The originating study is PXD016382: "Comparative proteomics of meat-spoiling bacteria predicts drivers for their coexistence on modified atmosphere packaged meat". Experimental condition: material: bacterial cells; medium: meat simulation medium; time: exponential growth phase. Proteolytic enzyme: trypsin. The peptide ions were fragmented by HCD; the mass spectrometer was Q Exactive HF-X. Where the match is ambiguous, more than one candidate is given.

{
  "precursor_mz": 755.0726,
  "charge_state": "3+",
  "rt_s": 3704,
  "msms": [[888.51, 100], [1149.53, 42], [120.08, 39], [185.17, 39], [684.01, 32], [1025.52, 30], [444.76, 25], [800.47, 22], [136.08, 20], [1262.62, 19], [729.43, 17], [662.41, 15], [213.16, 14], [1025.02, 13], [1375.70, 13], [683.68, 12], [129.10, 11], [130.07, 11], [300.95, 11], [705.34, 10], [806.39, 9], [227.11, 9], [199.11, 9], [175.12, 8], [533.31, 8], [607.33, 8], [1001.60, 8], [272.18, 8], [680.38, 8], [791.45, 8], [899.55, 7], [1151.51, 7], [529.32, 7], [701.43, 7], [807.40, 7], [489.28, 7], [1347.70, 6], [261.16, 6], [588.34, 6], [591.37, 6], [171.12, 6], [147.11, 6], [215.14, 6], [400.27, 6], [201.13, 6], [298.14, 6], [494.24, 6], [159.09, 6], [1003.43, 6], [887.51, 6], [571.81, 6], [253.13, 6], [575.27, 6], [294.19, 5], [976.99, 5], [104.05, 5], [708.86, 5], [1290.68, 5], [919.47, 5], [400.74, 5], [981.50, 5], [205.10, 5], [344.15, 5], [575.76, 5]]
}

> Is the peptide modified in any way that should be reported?
The answer is no.

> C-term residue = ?
Arginine [R].

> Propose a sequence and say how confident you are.
RYQAGETLDDLLPEAFAVVR (99%)

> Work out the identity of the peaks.
120.08 imm. F | 136.08 imm. Y | 171.12 AV internal | 175.12 y1 | 199.11 PE-CO internal | 215.14 TL internal | 227.11 PE internal | 298.14 PEA internal | 344.15 LDD internal | 444.76 y8(2+) | 575.27 b10(2+) | 591.37 y5 | 662.41 y6 | 705.34 b6 | 791.45 y7 | 806.39 b7 | 888.51 y8 | 919.47 b8 | 1001.60 y9 | 1149.53 b10 | 1262.62 b11 | 1347.70 a12 | 1375.70 b12

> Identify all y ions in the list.
y1, y5, y6, y7, y8 and y9.

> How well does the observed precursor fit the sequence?
The m/z should be 755.0621 in theory, so the error is +13.9 ppm.